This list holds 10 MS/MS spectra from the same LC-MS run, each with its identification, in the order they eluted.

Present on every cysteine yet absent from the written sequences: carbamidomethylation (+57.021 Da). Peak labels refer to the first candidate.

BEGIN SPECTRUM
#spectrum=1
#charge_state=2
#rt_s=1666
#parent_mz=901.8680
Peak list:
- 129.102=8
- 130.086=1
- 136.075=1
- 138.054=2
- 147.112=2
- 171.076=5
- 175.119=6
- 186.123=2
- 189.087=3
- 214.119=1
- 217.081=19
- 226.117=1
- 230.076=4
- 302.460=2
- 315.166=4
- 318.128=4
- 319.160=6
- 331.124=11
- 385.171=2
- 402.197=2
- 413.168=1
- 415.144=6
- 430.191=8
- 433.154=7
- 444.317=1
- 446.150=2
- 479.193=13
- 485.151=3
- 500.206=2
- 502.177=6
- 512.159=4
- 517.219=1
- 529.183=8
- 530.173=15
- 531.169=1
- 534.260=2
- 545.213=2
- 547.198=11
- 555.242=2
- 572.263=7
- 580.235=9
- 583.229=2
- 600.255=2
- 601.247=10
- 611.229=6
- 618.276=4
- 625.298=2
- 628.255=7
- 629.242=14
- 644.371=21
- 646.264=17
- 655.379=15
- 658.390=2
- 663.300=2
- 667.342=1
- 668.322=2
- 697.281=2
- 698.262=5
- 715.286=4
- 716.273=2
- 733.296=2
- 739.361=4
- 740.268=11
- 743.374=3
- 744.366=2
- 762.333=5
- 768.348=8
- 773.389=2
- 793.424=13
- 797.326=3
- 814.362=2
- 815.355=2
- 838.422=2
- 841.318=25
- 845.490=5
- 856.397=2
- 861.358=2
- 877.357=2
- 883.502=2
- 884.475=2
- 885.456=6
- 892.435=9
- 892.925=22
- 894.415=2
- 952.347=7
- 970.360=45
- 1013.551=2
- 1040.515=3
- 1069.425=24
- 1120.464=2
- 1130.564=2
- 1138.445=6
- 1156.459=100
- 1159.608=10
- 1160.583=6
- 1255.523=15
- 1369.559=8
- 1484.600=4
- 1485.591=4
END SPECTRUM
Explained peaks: 147.112 is y1, 319.160 is y3, 479.193 is y4, 580.235 is y5, 740.268 is y6, 841.318 is y7, 970.360 is y8, 1069.425 is y9, 1156.459 is y10, 1255.523 is y11, 1369.559 is y12, 1484.600 is y13, 217.081 is b2, 318.128 is b3, 433.154 is b4, 547.198 is b5, 646.264 is b6, 733.296 is b7, 129.102 is y1-H2O, 130.086 is y1-NH3, 952.347 is y8-H2O, 1138.445 is y10-H2O, 415.144 is b4-H2O, 529.183 is b5-H2O, 530.173 is b5-NH3, 628.255 is b6-H2O, 629.242 is b6-NH3, 715.286 is b7-H2O, 716.273 is b7-NH3, 814.362 is b8-H2O, 189.087 is a2, 186.123 is NV-CO internal, 214.119 is NV internal, 230.076 is DN internal, 331.124 is TDN internal, 430.191 is TDNV internal, 446.150 is DTDN internal, 1485.591 is y13 iso1
Sequence: TDTDNVSVETCTCGDK at M+1 (high)

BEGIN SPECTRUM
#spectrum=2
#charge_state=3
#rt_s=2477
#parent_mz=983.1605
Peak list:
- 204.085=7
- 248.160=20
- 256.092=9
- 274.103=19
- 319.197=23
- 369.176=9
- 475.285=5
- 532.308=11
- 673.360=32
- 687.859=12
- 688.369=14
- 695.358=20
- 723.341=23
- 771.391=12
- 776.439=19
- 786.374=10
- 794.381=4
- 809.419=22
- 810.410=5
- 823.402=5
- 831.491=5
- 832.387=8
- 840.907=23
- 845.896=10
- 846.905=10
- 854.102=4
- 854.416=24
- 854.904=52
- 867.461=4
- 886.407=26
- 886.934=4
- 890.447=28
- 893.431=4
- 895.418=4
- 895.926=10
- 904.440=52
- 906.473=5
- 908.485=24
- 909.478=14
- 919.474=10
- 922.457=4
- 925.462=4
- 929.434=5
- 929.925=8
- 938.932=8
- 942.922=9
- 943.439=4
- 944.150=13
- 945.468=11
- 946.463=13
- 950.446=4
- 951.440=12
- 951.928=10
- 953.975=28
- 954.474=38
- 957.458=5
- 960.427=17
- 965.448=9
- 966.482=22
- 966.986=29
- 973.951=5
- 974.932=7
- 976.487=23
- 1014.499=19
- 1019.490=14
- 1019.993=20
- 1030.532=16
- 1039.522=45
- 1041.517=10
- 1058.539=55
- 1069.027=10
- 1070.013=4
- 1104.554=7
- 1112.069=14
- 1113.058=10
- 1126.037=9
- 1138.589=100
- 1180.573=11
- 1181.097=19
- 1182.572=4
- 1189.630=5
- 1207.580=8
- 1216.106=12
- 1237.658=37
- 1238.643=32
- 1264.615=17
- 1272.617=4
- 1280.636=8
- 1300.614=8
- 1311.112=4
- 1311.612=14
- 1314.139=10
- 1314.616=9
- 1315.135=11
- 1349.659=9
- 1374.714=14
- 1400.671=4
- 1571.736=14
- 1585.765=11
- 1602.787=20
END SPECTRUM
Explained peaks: 248.160 is y2, 319.197 is y3, 475.285 is y5, 532.308 is y6, 809.419 is y8, 908.485 is y9, 1039.522 is y10, 1138.589 is y11, 1237.658 is y12, 1374.714 is y13, 687.859 is y13++, 966.482 is y19++, 1030.532 is y20++, 1112.069 is y21++, 1216.106 is y23++, 944.150 is y27+++, 274.103 is b3, 723.341 is b7, 886.407 is b8, 1014.499 is b9, 1571.736 is b15, 786.374 is b15++, 854.904 is b16++, 904.440 is b17++, 953.975 is b18++, 1019.490 is b19++, 1069.027 is b20++, 1126.037 is b21++, 1207.580 is b22++, 1264.615 is b24++, 1314.139 is b25++, 1349.659 is b26++, 256.092 is b3-H2O, 369.176 is b4-H2O, 845.896 is b16-H2O++, 895.926 is b17-NH3++, 945.468 is b18-NH3++, 976.487 is prec-H2O+++, 954.474 is b18++ iso1, 966.986 is y19++ iso1, 1019.993 is b19++ iso1
Sequence: DGTIQAHYKPTSGSQHVVMVNYGGVATK at M+2 (high)

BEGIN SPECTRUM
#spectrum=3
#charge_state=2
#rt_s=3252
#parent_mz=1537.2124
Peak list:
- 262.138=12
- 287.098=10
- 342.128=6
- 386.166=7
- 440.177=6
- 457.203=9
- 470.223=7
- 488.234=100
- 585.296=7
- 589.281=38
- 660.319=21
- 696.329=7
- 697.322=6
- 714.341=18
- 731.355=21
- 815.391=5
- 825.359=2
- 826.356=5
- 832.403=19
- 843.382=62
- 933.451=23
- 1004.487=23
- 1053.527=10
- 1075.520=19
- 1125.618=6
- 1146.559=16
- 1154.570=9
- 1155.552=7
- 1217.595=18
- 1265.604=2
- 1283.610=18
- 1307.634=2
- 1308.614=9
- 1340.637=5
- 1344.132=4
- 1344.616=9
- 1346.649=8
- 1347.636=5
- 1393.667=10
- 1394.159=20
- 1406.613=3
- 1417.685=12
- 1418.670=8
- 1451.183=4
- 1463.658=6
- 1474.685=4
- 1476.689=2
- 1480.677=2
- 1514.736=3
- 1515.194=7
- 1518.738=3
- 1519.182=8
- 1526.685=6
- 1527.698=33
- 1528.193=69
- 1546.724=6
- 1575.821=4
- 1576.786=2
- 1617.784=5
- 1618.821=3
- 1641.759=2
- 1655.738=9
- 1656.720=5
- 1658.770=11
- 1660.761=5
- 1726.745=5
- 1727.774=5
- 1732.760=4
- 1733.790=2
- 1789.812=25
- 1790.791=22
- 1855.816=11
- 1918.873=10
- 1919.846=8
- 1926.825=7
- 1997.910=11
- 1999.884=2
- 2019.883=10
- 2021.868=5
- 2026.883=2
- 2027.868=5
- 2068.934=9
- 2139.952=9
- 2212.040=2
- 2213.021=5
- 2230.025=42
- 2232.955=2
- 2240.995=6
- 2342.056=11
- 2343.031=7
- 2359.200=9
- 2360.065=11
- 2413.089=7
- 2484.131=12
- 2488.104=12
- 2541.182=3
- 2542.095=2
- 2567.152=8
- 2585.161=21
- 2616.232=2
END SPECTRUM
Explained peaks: 262.138 is y2, 488.234 is y4, 589.281 is y5, 660.319 is y6, 731.355 is y7, 832.403 is y8, 933.451 is y9, 1004.487 is y10, 1075.520 is y11, 1146.559 is y12, 1217.595 is y13, 1346.649 is y14, 1417.685 is y15, 1546.724 is y16, 1732.760 is y18, 1789.812 is y19, 1918.873 is y20, 2019.883 is y21, 2230.025 is y23, 2488.104 is y25, 2616.232 is y26, 1308.614 is y26++, 1344.132 is y27++, 1393.667 is y28++, 1451.183 is y29++, 287.098 is b3, 386.166 is b4, 457.203 is b5, 585.296 is b6, 714.341 is b7, 843.382 is b8, 1053.527 is b10, 1154.570 is b11, 1283.610 is b12, 1340.637 is b13, 1526.685 is b15, 1655.738 is b16, 1726.745 is b17, 1855.816 is b18, 1926.825 is b19, 1997.910 is b20, 2068.934 is b21, 2139.952 is b22, 2240.995 is b23, 2342.056 is b24, 2413.089 is b25, 2484.131 is b26, 2585.161 is b27, 1463.658 is b30++, 470.223 is y4-H2O, 815.391 is y8-NH3, 2212.040 is y23-H2O, 2213.021 is y23-NH3, 440.177 is b5-NH3, 696.329 is b7-H2O, 697.322 is b7-NH3, 825.359 is b8-H2O, 826.356 is b8-NH3, 1265.604 is b12-H2O, 2567.152 is b27-H2O, 1527.698 is prec-H2O++, 1528.193 is prec-NH3++, 342.128 is PED internal, 1394.159 is y28++ iso1
Sequence: NGDVAKEEPLTEGGEEAEAAAATTAATPEDK at M+1 (high)

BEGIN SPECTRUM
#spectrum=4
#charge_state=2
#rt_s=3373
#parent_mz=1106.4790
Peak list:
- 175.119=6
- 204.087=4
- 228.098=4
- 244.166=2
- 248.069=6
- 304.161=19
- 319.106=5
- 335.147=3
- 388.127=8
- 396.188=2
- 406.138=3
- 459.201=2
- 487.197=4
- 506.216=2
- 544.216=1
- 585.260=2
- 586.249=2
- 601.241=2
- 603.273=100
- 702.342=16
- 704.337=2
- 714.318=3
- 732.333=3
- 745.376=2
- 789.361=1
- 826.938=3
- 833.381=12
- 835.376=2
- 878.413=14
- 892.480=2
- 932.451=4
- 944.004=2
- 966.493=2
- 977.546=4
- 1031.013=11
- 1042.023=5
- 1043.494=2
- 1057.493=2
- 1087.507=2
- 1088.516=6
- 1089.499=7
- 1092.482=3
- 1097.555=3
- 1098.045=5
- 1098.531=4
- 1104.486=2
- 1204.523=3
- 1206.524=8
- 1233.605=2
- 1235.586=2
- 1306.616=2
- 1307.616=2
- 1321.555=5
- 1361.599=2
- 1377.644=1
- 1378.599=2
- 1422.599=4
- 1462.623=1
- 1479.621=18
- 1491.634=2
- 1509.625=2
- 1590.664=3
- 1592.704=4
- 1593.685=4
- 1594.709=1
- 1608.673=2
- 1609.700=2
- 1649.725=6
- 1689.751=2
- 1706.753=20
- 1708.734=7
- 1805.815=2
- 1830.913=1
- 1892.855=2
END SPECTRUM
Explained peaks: 175.119 is y1, 304.161 is y2, 506.216 is y4, 603.273 is y5, 702.342 is y6, 833.381 is y7, 932.451 is y8, 1092.482 is y9, 1206.524 is y10, 1321.555 is y11, 1422.599 is y12, 1479.621 is y13, 1592.704 is y14, 1649.725 is y15, 1706.753 is y16, 1805.815 is y17, 1892.855 is y18, 248.069 is b2, 319.106 is b3, 406.138 is b4, 732.333 is b8, 789.361 is b9, 1509.625 is b15, 1608.673 is b16, 585.260 is y5-H2O, 586.249 is y5-NH3, 388.127 is b4-H2O, 487.197 is b5-H2O, 544.216 is b6-H2O, 601.241 is b7-H2O, 714.318 is b8-H2O, 1590.664 is b16-H2O, 704.337 is a8
Sequence: SCASVGGLGTDNCVMVPSDER at M+1 (high)

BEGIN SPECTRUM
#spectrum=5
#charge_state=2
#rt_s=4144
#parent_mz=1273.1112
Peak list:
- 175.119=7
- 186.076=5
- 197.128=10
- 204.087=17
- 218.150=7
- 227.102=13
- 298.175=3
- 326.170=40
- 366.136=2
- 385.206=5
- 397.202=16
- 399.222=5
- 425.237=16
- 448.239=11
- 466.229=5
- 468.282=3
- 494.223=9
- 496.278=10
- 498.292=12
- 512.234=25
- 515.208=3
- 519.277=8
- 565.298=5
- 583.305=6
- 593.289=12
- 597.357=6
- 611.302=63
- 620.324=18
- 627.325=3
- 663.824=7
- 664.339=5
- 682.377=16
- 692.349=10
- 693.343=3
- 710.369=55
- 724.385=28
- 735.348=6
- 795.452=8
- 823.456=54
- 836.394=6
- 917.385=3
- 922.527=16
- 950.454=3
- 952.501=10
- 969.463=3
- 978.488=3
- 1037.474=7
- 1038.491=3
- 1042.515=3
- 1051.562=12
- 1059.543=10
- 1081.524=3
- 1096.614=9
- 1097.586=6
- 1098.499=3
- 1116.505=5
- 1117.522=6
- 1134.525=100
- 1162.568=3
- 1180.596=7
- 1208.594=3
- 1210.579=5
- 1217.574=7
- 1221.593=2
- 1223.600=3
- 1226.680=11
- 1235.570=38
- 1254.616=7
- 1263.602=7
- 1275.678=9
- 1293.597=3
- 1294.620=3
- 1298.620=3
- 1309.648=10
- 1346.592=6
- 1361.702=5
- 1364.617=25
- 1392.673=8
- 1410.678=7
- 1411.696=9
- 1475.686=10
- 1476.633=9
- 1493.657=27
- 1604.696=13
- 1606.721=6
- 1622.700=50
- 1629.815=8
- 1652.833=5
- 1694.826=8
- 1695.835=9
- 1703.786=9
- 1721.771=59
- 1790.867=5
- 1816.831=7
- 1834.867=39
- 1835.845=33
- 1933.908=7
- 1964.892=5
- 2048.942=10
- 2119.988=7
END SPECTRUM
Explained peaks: 218.150 is y2, 448.239 is y4, 519.277 is y5, 620.324 is y6, 735.348 is y7, 836.394 is y8, 1037.474 is y10, 1134.525 is y11, 1235.570 is y12, 1364.617 is y13, 1493.657 is y14, 1622.700 is y15, 1721.771 is y16, 1834.867 is y17, 1933.908 is y18, 2048.942 is y19, 2119.988 is y20, 197.128 is b2, 326.170 is b3, 425.237 is b4, 496.278 is b5, 611.302 is b6, 710.369 is b7, 823.456 is b8, 922.527 is b9, 1051.562 is b10, 1180.596 is b11, 1309.648 is b12, 1116.505 is y11-H2O, 1217.574 is y12-H2O, 1346.592 is y13-H2O, 1476.633 is y14-NH3, 1604.696 is y15-H2O, 1816.831 is y17-H2O, 593.289 is b6-H2O, 1392.673 is b13-H2O, 298.175 is a3, 468.282 is a5, 583.305 is a6, 682.377 is a7, 1263.602 is prec-H2O++, 227.102 is PE internal, 385.206 is VADV internal, 399.222 is ADVI internal, 512.234 is PEVAD internal, 515.208 is PSNTD internal
Sequence: VPEVADVIVEEETPSNTDTATEAK at M+1 (high)

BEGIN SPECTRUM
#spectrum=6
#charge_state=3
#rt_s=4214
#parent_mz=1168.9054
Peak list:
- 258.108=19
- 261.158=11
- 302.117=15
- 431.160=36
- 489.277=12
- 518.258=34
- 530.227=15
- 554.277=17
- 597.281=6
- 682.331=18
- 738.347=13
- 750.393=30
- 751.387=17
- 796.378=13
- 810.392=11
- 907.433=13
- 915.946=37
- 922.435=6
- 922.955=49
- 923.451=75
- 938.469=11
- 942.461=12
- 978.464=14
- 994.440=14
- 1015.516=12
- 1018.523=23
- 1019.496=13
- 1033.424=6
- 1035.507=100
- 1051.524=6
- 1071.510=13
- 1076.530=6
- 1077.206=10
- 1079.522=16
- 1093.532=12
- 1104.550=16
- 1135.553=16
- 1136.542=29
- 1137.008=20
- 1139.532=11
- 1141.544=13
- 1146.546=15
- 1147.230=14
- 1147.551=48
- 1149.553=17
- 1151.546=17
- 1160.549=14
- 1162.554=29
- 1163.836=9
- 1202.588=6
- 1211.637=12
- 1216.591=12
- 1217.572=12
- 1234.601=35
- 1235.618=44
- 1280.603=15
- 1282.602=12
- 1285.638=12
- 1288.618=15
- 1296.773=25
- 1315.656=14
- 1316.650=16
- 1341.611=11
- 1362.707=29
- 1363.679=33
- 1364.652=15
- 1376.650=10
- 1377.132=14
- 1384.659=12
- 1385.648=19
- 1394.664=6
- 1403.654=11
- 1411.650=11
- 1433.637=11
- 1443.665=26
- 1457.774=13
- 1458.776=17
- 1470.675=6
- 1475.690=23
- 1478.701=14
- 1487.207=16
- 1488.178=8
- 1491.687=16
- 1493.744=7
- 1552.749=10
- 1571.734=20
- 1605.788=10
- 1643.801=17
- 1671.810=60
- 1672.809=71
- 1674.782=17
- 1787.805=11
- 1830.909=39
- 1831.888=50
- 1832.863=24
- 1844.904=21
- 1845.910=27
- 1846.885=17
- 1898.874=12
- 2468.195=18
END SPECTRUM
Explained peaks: 554.277 is y4, 682.331 is y5, 810.392 is y6, 938.469 is y7, 1035.507 is y8, 518.258 is y8++, 1234.601 is y10, 1491.687 is y12, 1830.909 is y15, 915.946 is y15++, 1376.650 is y23++, 261.158 is b2, 750.393 is b6, 1015.516 is b9, 1315.656 is b11, 1475.690 is b12, 738.347 is b12++, 1671.810 is b14, 1282.602 is b22++, 1146.546 is y9-NH3, 1217.572 is y10-NH3, 907.433 is y15-NH3++, 1147.551 is y9-NH3 iso1, 1316.650 is b11 iso1, 1672.809 is b14 iso1
Sequence: FIEFGRPPAWNCPVPELQEAQPQQQHQNR at M+3 (fairly high)

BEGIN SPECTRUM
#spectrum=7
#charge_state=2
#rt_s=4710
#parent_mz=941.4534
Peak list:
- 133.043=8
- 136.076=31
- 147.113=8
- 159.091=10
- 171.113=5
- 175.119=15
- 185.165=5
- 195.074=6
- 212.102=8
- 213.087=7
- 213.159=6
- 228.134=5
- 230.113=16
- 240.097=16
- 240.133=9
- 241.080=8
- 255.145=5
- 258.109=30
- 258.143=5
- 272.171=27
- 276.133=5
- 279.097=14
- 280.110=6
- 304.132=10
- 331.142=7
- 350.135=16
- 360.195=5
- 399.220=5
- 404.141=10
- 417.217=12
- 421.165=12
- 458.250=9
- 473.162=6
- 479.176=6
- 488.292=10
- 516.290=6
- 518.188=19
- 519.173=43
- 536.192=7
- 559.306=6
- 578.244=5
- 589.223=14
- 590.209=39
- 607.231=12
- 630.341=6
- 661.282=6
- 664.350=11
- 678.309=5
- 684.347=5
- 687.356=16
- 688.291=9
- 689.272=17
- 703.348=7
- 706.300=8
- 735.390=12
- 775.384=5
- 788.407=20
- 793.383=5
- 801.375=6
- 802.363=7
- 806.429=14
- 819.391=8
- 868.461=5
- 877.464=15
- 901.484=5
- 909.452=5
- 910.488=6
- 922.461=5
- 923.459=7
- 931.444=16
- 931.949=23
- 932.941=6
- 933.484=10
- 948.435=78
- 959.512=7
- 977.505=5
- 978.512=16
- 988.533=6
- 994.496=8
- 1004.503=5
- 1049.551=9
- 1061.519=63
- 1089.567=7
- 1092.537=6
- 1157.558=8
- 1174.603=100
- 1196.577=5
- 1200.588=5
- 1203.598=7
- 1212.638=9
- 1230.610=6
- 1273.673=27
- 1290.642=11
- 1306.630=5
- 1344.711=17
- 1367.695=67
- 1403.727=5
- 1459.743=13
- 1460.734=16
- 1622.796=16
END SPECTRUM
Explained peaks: 175.119 is y1, 272.171 is y2, 458.250 is y3, 559.306 is y4, 630.341 is y5, 687.356 is y6, 788.407 is y7, 948.435 is y8, 1061.519 is y9, 1174.603 is y10, 1273.673 is y11, 1344.711 is y12, 1459.743 is y13, 1622.796 is y14, 258.109 is b2, 421.165 is b3, 536.192 is b4, 607.231 is b5, 706.300 is b6, 819.391 is b7, 255.145 is y2-NH3, 664.350 is y12-NH3++, 240.097 is b2-H2O, 241.080 is b2-NH3, 404.141 is b3-NH3, 518.188 is b4-H2O, 519.173 is b4-NH3, 589.223 is b5-H2O, 590.209 is b5-NH3, 688.291 is b6-H2O, 689.272 is b6-NH3, 801.375 is b7-H2O, 802.363 is b7-NH3, 230.113 is a2, 678.309 is a6, 931.444 is prec-H2O++, 931.949 is prec-NH3++, 171.113 is AV internal, 185.165 is VL-CO internal, 213.159 is VL internal, 279.097 is YD internal, 350.135 is YDA internal, 479.176 is EYDA internal, 133.043 is imm(C(cam)), 136.076 is imm(Y), 159.091 is imm(W), 1460.734 is y13 iso1
Sequence: QEYDAVLICTGATWPR at M+2 (high)

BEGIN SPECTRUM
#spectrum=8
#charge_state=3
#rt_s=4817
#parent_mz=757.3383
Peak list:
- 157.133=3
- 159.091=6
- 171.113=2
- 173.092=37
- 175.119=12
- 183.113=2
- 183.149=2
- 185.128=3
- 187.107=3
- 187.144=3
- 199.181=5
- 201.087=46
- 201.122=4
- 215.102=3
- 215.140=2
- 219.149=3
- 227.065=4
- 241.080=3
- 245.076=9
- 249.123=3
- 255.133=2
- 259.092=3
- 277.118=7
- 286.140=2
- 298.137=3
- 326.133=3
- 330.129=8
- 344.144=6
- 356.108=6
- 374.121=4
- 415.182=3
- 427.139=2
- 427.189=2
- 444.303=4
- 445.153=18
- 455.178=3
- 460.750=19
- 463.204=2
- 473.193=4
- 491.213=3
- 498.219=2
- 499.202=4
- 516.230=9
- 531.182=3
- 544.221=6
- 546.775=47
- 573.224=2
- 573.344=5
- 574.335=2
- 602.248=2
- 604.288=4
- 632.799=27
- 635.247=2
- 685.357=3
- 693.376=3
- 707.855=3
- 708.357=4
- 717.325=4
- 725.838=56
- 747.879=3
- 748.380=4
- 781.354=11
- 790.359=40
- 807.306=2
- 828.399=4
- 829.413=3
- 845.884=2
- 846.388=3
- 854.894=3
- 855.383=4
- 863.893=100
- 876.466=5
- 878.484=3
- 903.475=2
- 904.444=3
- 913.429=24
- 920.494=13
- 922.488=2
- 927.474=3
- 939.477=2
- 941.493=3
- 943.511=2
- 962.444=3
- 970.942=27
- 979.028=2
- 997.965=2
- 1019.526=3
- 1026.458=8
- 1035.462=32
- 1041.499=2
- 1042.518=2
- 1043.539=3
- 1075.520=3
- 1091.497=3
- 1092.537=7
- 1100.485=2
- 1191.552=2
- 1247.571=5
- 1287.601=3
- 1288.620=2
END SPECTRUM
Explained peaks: 175.119 is y1, 444.303 is y3, 573.344 is y4, 920.494 is y7, 460.750 is y7++, 1092.537 is y9, 546.775 is y9++, 604.288 is y10++, 632.799 is y11++, 725.838 is y12++, 790.359 is y13++, 863.893 is y14++, 913.429 is y15++, 970.942 is y16++, 1035.462 is y17++, 201.087 is b2, 330.129 is b3, 445.153 is b4, 544.221 is b5, 685.357 is y5-NH3, 903.475 is y7-NH3, 1075.520 is y9-NH3, 1247.571 is y11-NH3, 717.325 is y12-NH3++, 781.354 is y13-H2O++, 854.894 is y14-H2O++, 855.383 is y14-NH3++, 1026.458 is y17-H2O++, 173.092 is a2, 516.230 is a5, 187.107 is DV-CO internal, 215.102 is DV internal, 227.065 is ED-H2O internal, 241.080 is EE-H2O internal, 245.076 is ED internal, 249.123 is FE-CO internal, 259.092 is EE internal, 277.118 is FE internal, 326.133 is EDV-H2O internal, 344.144 is EDV internal, 356.108 is EED-H2O internal, 374.121 is EED internal, 491.213 is EDVF internal, 159.091 is imm(W)
Sequence: AEEDVFEWGDGDFAEELRR (high)

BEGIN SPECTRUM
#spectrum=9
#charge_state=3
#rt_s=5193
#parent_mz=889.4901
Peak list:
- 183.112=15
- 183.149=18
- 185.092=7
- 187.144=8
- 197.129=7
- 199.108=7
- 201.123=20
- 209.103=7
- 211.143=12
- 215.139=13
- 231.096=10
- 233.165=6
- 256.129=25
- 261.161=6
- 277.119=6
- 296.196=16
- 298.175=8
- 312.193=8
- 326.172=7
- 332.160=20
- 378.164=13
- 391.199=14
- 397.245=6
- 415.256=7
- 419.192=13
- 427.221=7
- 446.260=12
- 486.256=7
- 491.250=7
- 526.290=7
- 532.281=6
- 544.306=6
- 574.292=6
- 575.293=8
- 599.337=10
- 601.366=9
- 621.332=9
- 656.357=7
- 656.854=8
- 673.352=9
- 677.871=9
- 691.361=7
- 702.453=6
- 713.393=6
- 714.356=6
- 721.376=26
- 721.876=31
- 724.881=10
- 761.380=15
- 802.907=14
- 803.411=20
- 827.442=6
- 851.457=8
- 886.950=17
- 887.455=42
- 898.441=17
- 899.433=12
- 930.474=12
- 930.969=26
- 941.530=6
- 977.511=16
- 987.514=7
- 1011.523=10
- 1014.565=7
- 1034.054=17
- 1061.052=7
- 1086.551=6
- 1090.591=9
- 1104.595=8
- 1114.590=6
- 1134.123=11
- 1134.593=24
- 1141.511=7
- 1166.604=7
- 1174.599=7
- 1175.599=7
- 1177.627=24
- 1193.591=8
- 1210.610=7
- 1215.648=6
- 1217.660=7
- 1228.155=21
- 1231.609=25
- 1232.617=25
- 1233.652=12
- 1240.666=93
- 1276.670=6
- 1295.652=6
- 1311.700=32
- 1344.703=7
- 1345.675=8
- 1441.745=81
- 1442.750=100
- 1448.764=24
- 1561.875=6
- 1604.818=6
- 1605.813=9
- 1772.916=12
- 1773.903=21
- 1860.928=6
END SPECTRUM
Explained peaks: 601.366 is y5, 1014.565 is y8, 1240.666 is y10, 1311.700 is y11, 656.357 is y11++, 1448.764 is y12, 724.881 is y12++, 977.511 is y16++, 1034.054 is y17++, 1090.591 is y18++, 1134.123 is y19++, 1177.627 is y20++, 1228.155 is y21++, 1276.670 is y22++, 851.457 is y22+++, 211.143 is b2, 312.193 is b3, 486.256 is b5, 599.337 is b6, 941.530 is b9, 1104.595 is b10, 1217.660 is b11, 677.871 is b12++, 713.393 is b13++, 183.149 is a2, 415.256 is SLLT internal, 656.854 is y11++ iso1
Sequence: LPTSSLLTQYIHAPENWLVEVVR at M+1 (high)

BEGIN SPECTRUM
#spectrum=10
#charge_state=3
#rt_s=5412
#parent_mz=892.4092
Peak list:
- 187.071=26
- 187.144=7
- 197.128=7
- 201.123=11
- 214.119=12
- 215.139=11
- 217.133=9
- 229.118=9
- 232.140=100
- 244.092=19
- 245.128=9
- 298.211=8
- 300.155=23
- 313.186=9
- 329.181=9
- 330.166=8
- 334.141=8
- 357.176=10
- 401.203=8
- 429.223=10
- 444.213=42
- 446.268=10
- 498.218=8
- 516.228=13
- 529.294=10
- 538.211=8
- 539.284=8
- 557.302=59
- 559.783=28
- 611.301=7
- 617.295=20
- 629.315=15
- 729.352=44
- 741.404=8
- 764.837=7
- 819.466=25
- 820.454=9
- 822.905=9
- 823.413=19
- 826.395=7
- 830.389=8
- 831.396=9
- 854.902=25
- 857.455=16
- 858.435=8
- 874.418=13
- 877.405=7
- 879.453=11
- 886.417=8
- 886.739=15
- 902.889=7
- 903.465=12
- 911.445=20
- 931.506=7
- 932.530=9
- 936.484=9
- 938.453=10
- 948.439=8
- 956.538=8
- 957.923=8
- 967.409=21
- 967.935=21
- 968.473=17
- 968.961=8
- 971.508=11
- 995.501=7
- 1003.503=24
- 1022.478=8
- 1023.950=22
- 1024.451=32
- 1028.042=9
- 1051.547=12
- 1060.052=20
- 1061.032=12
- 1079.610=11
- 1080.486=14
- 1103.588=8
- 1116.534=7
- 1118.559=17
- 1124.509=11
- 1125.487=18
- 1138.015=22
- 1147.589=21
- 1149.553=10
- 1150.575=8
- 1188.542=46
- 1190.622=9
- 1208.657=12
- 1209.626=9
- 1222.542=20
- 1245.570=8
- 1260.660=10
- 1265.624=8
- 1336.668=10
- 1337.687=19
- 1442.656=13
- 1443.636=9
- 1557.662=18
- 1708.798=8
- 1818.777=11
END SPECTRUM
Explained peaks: 232.140 is y2, 444.213 is y4, 557.302 is y5, 729.352 is y7, 857.455 is y8, 429.223 is y8++, 1118.559 is y11, 559.783 is y11++, 617.295 is y12++, 764.837 is y15++, 902.889 is y17++, 967.409 is y18++, 1023.950 is y19++, 1080.486 is y20++, 1138.015 is y21++, 1188.542 is y22++, 830.389 is y23+++, 187.071 is b2, 300.155 is b3, 401.203 is b4, 516.228 is b5, 629.315 is b6, 1557.662 is b14, 1818.777 is b17, 1222.542 is b23++, 539.284 is y5-H2O, 498.218 is b5-H2O, 611.301 is b6-H2O, 886.417 is prec-H2O+++, 886.739 is prec-NH3+++, 187.144 is LT-CO internal, 197.128 is LT-H2O internal, 201.123 is DL-CO internal, 215.139 is LT internal, 229.118 is DL internal, 330.166 is LTD internal, 334.141 is EFG internal, 1024.451 is y19++ iso1
Sequence: DALTDLLEEFGTDDGGFKGDLPDGR, carrying a sodium ion in place of a proton (+21.982 Da) at an undetermined site (fairly high)

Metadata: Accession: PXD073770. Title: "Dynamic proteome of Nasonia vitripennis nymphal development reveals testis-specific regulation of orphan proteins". Sampled organism(s): Nasonia vitripennis. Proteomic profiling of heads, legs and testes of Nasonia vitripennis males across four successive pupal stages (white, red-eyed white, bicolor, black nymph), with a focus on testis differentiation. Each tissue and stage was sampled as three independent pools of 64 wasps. Peptides were produced with trypsin as the protease. Acquired on Q Exactive HF.